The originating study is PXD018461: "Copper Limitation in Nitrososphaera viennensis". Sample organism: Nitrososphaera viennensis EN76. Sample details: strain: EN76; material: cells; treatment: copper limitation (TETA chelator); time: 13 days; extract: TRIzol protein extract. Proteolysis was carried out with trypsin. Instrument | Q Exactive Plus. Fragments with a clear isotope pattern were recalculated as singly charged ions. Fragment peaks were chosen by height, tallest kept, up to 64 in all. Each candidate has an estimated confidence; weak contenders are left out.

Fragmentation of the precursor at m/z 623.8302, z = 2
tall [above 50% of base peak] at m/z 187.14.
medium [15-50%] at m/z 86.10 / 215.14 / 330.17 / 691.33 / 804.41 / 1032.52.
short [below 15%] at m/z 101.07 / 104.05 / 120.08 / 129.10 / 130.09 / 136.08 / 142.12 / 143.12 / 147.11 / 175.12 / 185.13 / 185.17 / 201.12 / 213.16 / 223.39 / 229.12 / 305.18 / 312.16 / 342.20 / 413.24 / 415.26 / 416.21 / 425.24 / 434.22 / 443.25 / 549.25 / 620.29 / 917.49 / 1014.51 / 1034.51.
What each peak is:
187.14  a2
1032.52  y10
330.17  b3
691.33  y7
804.41  y8
215.14  b2
86.10  imm L/I
620.29  y6
434.22  y4
201.12  internal-ID-CO
549.25  y5
305.18  y3
917.49  y9
443.25  b4
129.10  y1-H2O
229.12  internal-ID
147.11  y1
342.20  internal-IDI
415.26  a4
185.13  internal-LA
130.09  y1-NH3
413.24  internal-DILA
416.21  y4-H2O
425.24  b4-H2O
1014.51  y10-H2O
312.16  b3-H2O
Proposed sequence: TIDILAADEGTK (prob. 99%)
Modifications: none
Elemental formula: C53H91N13O21
Theoretical neutral mass: 1245.6452 Da
Error: +0.5 ppm
Matched intensity: 94%
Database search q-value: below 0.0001
Source protein: 3-hydroxybutyryl-CoA dehydratase (NVIE_008340, A0A060HPB6)
Protein's organism: Nitrososphaera viennensis
Neutral mass: 1245.646 Da